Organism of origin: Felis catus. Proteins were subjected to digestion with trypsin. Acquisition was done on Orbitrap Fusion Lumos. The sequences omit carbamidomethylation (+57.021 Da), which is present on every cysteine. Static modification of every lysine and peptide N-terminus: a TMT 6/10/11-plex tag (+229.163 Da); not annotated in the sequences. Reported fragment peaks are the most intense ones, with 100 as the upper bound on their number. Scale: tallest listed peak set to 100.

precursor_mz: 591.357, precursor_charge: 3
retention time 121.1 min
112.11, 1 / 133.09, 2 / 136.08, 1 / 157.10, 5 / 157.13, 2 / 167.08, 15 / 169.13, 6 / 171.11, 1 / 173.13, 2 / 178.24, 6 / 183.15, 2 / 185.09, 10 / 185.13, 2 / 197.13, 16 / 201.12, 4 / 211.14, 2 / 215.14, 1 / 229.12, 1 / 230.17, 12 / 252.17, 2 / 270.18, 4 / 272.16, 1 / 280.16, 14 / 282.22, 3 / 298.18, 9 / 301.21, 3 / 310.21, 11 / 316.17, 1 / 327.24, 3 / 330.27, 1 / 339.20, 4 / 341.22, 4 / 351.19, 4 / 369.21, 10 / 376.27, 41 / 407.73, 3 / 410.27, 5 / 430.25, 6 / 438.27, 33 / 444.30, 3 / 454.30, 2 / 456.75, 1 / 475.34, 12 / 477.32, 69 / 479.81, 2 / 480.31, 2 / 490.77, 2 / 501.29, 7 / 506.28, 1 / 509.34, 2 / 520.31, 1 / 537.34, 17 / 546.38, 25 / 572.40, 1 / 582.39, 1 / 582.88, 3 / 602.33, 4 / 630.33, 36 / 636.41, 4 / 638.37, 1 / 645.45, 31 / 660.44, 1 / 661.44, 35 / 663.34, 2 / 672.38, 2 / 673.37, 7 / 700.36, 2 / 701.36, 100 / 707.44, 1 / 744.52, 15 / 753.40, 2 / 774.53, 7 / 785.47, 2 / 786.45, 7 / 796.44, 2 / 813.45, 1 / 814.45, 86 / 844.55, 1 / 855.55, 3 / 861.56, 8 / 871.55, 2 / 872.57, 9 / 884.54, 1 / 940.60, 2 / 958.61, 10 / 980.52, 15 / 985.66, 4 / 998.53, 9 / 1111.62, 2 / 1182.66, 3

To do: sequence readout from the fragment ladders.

Precursor (3+) at m/z 591.357: neutral mass 1771.049 Da.

y-ion ladder, read starting at the C-terminus, from H2O plus a proton (19.018):
y1 376.27: +357.25 = K(+229.16)
y2 477.32: +101.05 = T
y4 661.44: +184.12 = a mass that would fit A + L/I
y5 774.53: +113.09 = L/I
y6 861.56: +87.03 = S
y7 958.61: +97.05 = P
Gap between the last y ion and the whole peptide (MH+): 813.45 = a gap that this step does not resolve

b series (read from the N-terminus; start 1.007, a proton):
b1 301.21: +300.20 = A with the terminal +229.16
b2 430.25: +129.04 = E
b3 501.29: +71.04 = A
b4 630.33: +129.04 = E
b5 701.36: +71.03 = A
b6 814.45: +113.09 = L/I
b8 998.53: +184.08 = a mass that would fit P + S
b9 1111.62: +113.09 = L/I
b10 1182.66: +71.04 = A
Beyond the last b ion, up to the whole peptide (MH+, less water): 571.39 = a gap that this step does not resolve

Joining the ladders at b 1182.66 and y 477.32: 113.08 = L/I

AEAEALPSLAITK, calculated mass 1771.050 Da, is the peptide that was matched. The mass differences alone cannot distinguish L from I.

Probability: 0.99
Annotated peaks:
  376.27 y1
  477.32 y2
  661.44 y4
  774.53 y5
  861.56 y6
  958.61 y7
  479.81 y7^2
  301.21 b1
  430.25 b2
  501.29 b3
  630.33 b4
  701.36 b5
  814.45 b6
  998.53 b8
  1111.62 b9
  1182.66 b10
  572.40 y3-H2O
  940.60 y7-H2O
  796.44 b6-H2O
  980.52 b8-H2O
  602.33 a4
  673.37 a5
  786.45 a6
  157.10 int PS-CO
  157.13 int AL-CO
  167.08 int PS-H2O
  173.13 int SL-CO
  183.15 int LP-CO
  185.09 int PS
  185.13 int AL
  197.13 int IT-H2O
  201.12 int SL
  211.14 int LP
  215.14 int IT
  272.16 int SLA
  280.16 int LPS-H2O
  298.18 int LPS
  369.21 int ALPS
  230.17 tag ion